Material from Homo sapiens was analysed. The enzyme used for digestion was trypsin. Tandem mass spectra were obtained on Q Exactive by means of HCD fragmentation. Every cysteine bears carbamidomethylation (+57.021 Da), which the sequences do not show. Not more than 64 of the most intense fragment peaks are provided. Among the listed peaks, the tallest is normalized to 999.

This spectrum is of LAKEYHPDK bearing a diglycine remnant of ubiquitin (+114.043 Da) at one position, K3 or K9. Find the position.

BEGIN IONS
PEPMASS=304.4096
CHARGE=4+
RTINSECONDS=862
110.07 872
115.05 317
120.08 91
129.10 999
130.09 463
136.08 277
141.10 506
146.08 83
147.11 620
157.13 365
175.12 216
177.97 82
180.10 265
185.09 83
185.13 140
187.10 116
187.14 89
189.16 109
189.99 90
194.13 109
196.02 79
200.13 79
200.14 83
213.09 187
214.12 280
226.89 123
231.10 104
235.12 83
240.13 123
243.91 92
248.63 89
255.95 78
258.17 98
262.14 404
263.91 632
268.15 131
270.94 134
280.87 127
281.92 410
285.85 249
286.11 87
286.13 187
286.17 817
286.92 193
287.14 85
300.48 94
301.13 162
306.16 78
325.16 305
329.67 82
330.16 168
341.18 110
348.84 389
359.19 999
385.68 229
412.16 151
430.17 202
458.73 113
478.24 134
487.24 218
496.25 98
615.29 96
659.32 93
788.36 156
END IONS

The modification is on K3: LAK[GG]EYHPDK. The ion evidence from y1 at 147.11, y2 at 262.14 and y3 at 359.19 matches a modified K3 and not a modification on K9.

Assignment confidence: 99%
Fragment matches: 147.11 y1 +K; 262.14 y2 +D; 359.19 y3 +P; 180.10 y3²⁺; 496.25 y4 +H; 248.63 y4²⁺; 659.32 y5 +Y; 330.16 y5²⁺; 788.36 y6 +E; 185.13 b2 +LA; 129.10 y1-H2O; 130.09 y1-NH3; 341.18 y3-H2O; 478.24 y4-H2O; 385.68 y6-H2O²⁺; 157.13 a2; 412.16 internal EYH-H2O; 430.17 internal EYH; 110.07 immonium H; 136.08 immonium Y